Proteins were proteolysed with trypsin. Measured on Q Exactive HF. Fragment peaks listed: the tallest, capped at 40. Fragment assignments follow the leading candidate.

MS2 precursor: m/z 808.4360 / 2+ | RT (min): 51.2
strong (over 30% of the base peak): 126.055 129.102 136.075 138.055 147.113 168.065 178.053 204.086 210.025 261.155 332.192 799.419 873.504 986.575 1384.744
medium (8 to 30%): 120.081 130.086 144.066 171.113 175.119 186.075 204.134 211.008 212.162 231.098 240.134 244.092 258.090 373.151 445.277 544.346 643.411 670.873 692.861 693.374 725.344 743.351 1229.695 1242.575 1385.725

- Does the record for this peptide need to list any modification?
  None.

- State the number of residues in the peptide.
  Its length is 15 residues.

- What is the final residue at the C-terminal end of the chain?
  K = lysine.

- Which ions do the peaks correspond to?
  147.113 y1 +K | 204.134 y2 +G | 261.155 y3 +G | 332.192 y4 +A | 445.277 y5 +L | 544.346 y6 +V | 643.411 y7 +V | 873.504 y9 +TE | 986.575 y10 +L | 1229.695 y12 +DK | 743.351 b6 | 129.102 y1-H2O | 130.086 y1-NH3 | 670.873 y13-NH3^2 | 725.344 b6-H2O | 231.098 a2 | 799.419 precursor-H2O^2

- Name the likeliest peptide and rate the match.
  EEQDKLTEVVLAGGK
Reliability: 90%
Other candidates: n/a

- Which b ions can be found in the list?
  b6.

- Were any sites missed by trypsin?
  1 (after K5).

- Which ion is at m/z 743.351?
  It is b6 at m/z 743.351: the first 6 residues (EEQDKL), charge 1+.